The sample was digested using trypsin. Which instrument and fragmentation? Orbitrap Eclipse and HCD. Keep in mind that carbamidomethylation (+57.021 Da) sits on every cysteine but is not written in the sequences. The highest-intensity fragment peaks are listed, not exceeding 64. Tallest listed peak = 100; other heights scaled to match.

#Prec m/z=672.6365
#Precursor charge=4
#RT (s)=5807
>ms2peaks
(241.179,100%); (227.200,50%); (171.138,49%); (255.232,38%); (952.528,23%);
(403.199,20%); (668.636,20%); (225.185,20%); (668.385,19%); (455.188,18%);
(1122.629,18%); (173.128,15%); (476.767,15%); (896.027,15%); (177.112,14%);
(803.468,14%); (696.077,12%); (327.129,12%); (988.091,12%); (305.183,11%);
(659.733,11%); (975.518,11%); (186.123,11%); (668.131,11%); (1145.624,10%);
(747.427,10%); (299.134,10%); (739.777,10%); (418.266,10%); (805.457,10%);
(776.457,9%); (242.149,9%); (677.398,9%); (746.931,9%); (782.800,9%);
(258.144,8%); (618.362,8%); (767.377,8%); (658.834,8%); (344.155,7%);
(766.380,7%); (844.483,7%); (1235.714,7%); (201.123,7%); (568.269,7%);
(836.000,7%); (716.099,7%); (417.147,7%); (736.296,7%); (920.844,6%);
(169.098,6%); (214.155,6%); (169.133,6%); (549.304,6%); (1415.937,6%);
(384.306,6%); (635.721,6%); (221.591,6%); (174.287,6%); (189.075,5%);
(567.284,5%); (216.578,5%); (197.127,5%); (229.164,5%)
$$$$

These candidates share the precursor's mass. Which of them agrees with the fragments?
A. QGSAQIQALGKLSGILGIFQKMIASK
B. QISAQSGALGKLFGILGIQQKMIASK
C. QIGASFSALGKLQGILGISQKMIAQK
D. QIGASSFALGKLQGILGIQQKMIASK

A.

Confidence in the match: very high
Assignments:
  201.123 y4-NH3++
  242.149 int. ALG
  258.144 int. LSG
  305.183 y3
  327.129 b4-NH3
  344.155 b4
  403.199 int. MIAS
  418.266 y4
  455.188 b5-NH3
  476.767 y8++
  549.304 y5
  567.284 b6-H2O
  568.269 b6-NH3
  618.362 y11++
  668.131 precursor-H2O++++
  668.385 precursor-NH3++++
  668.636 precursor-NH3++++ 13C
  677.398 y6
  746.931 y14++
  747.427 y14++ 13C
  766.380 b8-H2O
  803.468 y15++
  805.457 y7
  896.027 y17++
  952.528 y8
  988.091 y19++
  1122.629 y10
  1235.714 y11